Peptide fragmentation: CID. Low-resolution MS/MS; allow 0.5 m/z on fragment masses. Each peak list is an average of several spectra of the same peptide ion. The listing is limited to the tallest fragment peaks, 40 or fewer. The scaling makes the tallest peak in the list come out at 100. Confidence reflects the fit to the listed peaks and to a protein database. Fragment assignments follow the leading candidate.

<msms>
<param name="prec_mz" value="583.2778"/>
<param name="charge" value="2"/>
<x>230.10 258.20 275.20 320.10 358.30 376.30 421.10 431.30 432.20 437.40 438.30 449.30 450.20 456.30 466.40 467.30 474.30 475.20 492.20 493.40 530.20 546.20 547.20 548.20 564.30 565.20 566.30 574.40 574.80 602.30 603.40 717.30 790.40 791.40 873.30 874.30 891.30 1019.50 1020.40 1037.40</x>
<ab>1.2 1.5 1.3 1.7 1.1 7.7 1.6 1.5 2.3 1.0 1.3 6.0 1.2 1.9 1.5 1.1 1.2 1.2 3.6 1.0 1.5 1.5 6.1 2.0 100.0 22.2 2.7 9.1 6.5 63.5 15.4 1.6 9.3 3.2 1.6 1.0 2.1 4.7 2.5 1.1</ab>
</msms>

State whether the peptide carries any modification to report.
No modifications to list.

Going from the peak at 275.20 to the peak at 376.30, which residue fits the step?
A difference of 101.10 is observed; it matches threonine (T), residue mass 101.05.

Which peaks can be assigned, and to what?
mz,ion
275.20,y2
376.30,y3
602.30,y5
449.30,b3
564.30,b4
790.40,b6
891.30,b7
1019.50,b8
432.20,b3-NH3
547.20,b4-NH3
574.40,precursor-H2O 2+
450.20,b3 iso1
548.20,b4-NH3 iso1
565.20,b4 iso1
603.40,y5 iso1
791.40,b6 iso1
1020.40,b8 iso1

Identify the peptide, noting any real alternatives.
RYEDPETQK
Confidence: 0.99

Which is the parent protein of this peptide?
Ribosome-associated molecular chaperone sks2 (sks2, Q10284), residues 79 to 87.

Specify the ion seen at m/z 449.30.
What appears at m/z 449.30 is b3, namely the first 3 residues (RYE), charge 1+.